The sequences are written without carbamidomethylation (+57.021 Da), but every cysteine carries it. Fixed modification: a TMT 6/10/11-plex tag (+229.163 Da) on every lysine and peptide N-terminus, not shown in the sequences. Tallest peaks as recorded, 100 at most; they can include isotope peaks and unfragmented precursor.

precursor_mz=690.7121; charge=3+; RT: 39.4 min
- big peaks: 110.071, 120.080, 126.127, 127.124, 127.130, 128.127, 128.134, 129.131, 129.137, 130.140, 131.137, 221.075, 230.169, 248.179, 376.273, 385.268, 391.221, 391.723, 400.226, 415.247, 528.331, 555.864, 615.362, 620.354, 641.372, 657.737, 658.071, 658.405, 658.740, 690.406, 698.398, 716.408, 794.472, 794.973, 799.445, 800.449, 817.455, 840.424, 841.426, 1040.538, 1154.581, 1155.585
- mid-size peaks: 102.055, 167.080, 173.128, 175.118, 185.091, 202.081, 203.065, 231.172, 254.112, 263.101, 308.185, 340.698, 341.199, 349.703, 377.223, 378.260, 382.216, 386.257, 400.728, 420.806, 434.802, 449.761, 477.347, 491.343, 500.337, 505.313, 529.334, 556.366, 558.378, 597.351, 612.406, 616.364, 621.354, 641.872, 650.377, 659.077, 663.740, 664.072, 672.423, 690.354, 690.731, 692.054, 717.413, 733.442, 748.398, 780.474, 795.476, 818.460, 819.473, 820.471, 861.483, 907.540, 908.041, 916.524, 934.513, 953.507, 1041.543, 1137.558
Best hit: GGAISTTVNSIKFDSD [confident]
Monoisotopic mass: 2069.1046 Da | Error: +4.7 ppm | Share of listed intensity explained: 57% | Bond coverage: 11 of 15 | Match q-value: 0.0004 | Protein: Nucleolar and coiled-body phosphoprotein 1 isoform X2 (nolc1, A0AB32T3A9) | Organism: Danio rerio | Precursor neutral mass: 2069.114 Da
Identified fragments:
221.075  y2
840.424  y5
953.507  y6
1040.538  y7
1154.581  y8
415.247  b3
528.331  b4
615.362  b5
716.408  b6
817.455  b7
916.524  b8
794.472  b12 2+
203.065  y2-H2O
1137.558  y8-NH3
597.351  b5-H2O
698.398  b6-H2O
799.445  b7-H2O
500.337  a4
558.378  internal SIK
620.354  internal KFD
672.423  internal NSIK
733.442  internal IKFD
120.080  Imm-F
230.169  cleaved tag
126.127  reporter
127.124  reporter
127.130  reporter
128.127  reporter
128.134  reporter
129.131  reporter
129.137  reporter
130.140  reporter
131.137  reporter
231.172  cleaved tag M+1
529.334  b4 M+1
616.364  b5 M+1
621.354  internal KFD M+1
717.413  b6 M+1
794.973  b12 2+ M+1
795.476  b12 2+ M+2
800.449  b7-H2O M+1
818.460  b7 M+1
841.426  y5 M+1
1041.543  y7 M+1
1155.585  y8 M+1

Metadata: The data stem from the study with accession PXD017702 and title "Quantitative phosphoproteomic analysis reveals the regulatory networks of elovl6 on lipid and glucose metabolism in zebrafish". The biological material was derived from Danio rerio. Experimental condition: material: liver; extract: IMAC phosphopeptide enrichment; tmt mix: wild type and elovl6 knockout livers. Proteolysis was carried out with trypsin. Recorded with HCD fragmentation (instrument: Q Exactive Plus).